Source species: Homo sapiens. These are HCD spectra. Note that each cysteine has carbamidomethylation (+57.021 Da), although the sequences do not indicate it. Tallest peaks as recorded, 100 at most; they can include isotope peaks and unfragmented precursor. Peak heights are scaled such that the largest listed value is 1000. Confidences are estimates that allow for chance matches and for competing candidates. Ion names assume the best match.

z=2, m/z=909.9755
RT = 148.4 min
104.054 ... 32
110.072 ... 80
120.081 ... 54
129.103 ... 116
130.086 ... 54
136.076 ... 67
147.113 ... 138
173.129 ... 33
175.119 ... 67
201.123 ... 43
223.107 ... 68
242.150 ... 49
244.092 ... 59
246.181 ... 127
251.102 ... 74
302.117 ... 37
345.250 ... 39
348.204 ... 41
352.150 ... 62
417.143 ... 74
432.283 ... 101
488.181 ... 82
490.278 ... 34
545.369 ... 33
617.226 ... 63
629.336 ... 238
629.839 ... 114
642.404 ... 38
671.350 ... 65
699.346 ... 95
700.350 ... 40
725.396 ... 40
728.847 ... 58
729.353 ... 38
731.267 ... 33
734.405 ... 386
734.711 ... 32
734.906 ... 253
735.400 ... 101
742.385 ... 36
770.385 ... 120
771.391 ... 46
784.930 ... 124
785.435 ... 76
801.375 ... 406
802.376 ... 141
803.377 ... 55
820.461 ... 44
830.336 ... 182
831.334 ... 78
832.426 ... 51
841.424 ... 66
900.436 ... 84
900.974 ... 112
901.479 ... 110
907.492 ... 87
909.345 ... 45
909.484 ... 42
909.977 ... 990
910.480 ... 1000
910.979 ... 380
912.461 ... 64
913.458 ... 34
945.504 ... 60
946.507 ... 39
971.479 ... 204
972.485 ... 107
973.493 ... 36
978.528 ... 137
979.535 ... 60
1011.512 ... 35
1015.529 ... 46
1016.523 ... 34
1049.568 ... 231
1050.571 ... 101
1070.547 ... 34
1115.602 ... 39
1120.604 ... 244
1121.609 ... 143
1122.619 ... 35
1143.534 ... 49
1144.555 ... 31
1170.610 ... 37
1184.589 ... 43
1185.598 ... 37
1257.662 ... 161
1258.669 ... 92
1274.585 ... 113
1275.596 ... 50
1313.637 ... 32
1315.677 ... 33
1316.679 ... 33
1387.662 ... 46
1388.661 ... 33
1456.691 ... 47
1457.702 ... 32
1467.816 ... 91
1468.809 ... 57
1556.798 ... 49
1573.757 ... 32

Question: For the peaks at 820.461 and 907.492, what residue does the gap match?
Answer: The match is serine (S): gap 87.031, residue mass 87.032.

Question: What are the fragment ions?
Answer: [(910.480, "precursor++ isotope"), (909.977, "precursor++"), (734.405, "y15++"), (910.979, "precursor++ 2nd isotope"), (734.906, "y15++ isotope"), (1120.604, "y12"), (629.336, "y13++"), (1049.568, "y11"), (1257.662, "y13"), (1121.609, "y12 isotope"), (147.113, "y1"), (978.528, "y10"), (246.181, "y2"), (784.930, "y16++"), (770.385, "b7"), (129.103, "y1-H2O"), (629.839, "y13++ isotope"), (1274.585, "b13"), (900.974, "precursor-H2O++"), (901.479, "precursor-H2O++ isotope"), (1050.571, "y11 isotope"), (432.283, "y4"), (699.346, "b6"), (1258.669, "y13 isotope"), (1467.816, "y15"), (907.492, "y9"), (110.072, "H immonium"), (785.435, "y16++ isotope"), (251.102, "b2"), (223.107, "a2"), (136.076, "Y immonium"), (841.424, "b8"), (671.350, "a6"), (912.461, "b9"), (352.150, "b3"), (979.535, "y10 isotope"), (728.847, "b15-H2O++"), (1468.809, "y15 isotope"), (130.086, "y1-NH3"), (1275.596, "b13 isotope"), (1143.534, "b12"), (1456.691, "b15-H2O"), (1387.662, "b14"), (771.391, "b7 isotope"), (820.461, "y8"), (201.123, "internal IS"), (348.204, "internal PLH"), (700.350, "b6 isotope"), (725.396, "y15-H2O++"), (345.250, "y3"), (729.353, "b15-H2O++ isotope"), (742.385, "a7"), (1122.619, "y12 2nd isotope"), (913.458, "b9 isotope"), (490.278, "internal PLHAA"), (173.129, "internal IS-CO"), (545.369, "y5"), (1388.661, "b14 isotope"), (104.054, "M immonium"), (1573.757, "b16"), (1457.702, "b15-H2O isotope")]

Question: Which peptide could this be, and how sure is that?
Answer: SYTPLHAAASSGMISVVK
ID confidence: very high, 99%

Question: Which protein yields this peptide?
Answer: Serine/threonine-protein phosphatase 6 regulatory ankyrin repeat subunit A (ANKRD28, O15084), residues 206 to 223.